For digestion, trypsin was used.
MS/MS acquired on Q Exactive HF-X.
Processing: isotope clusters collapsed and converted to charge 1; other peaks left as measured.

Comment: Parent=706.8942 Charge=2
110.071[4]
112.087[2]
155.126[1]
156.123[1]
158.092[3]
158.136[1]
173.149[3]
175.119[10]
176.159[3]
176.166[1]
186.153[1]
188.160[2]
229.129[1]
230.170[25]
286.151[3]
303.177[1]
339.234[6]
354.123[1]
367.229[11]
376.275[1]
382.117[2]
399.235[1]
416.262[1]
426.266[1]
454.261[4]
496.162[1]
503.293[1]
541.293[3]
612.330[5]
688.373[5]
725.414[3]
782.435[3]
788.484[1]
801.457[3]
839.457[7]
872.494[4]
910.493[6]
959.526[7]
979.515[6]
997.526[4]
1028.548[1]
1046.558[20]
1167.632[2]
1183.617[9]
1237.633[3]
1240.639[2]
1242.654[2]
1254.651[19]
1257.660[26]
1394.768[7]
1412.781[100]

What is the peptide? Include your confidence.
(+229.16)-HSSALGGASLGAR
Match confidence: almost certain

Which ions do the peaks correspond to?
110.071 imm. H; 112.087 imm. R-NH3; 158.092 y1-NH3; 175.119 y1; 229.129 y2-NH3; 230.170 tag ion; 286.151 y3-NH3; 303.177 y3; 339.234 a1; 367.229 b1; 399.235 y4-NH3; 416.262 y4; 426.266 a2; 454.261 b2; 503.293 y5; 541.293 b3; 612.330 b4; 688.373 y8; 725.414 b5; 782.435 b6; 801.457 y9; 839.457 b7; 872.494 y10; 910.493 b8; 959.526 y11; 979.515 b9-H2O; 997.526 b9; 1028.548 y12-H2O; 1046.558 y12; 1167.632 b11; 1412.781 prec

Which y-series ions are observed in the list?
y1, y3, y4, y5, y8, y9, y10, y11 and y12.

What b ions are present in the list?
b1, b2, b3, b4, b5, b6, b7, b8, b9 and b11.